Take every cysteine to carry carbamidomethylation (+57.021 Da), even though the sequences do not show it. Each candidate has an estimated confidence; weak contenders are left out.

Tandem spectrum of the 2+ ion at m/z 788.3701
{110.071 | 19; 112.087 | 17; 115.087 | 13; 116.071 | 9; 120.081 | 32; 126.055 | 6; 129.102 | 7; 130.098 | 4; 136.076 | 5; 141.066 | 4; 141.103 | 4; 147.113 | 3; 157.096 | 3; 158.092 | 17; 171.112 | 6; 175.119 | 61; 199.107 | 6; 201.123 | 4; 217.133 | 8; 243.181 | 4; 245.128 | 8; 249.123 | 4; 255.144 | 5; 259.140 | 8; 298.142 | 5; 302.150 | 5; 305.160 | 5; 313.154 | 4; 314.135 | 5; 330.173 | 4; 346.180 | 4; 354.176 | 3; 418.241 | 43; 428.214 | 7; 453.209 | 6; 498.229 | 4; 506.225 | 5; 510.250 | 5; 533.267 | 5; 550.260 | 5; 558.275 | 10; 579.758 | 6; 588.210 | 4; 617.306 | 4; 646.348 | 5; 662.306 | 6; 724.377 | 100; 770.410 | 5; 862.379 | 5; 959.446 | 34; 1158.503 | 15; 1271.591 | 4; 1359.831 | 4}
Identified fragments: 175.119 y1 | 418.241 y4 | 533.267 y5 | 662.306 y6 | 862.379 y8 | 959.446 y9 | 558.275 y10++ | 245.128 b2 | 346.180 b3 | 617.306 b5 | 1158.503 b10 | 579.758 b10++ | 158.092 y1-NH3 | 259.140 y2-NH3 | 330.173 y3-NH3 | 217.133 a2 | 171.112 int. PT-CO | 199.107 int. PT | 298.142 int. PAE | 314.135 int. PTD | 112.087 imm(R-NH3) | 120.081 imm(F)
Assignment: FPTDRPAEEDAATR
How sure: 99%
Elemental formula: C66H102N20O25 | Calculated mass: 1574.7325 Da | Error: -4.3 ppm | Intensity explained: 54% | Bonds covered: 9 of 13 | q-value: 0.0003 | From protein: EFHB C-terminal EF-hand domain-containing protein (CHLRE_18g749947v5, A0A2K3CNK8) | Organism: Chlamydomonas reinhardtii | Neutral mass: 1574.726 Da | Order not shown by the fragments: F1-P2, A7-E8, A11-T13

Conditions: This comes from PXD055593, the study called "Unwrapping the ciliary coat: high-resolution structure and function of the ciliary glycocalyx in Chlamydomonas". Sampled organism(s): Chlamydomonas reinhardtii. Sample details: strain: M32; genotype: wild type; material: isolated cilia. Cleavage enzyme: trypsin. Run on Q Exactive HF, fragmented with HCD.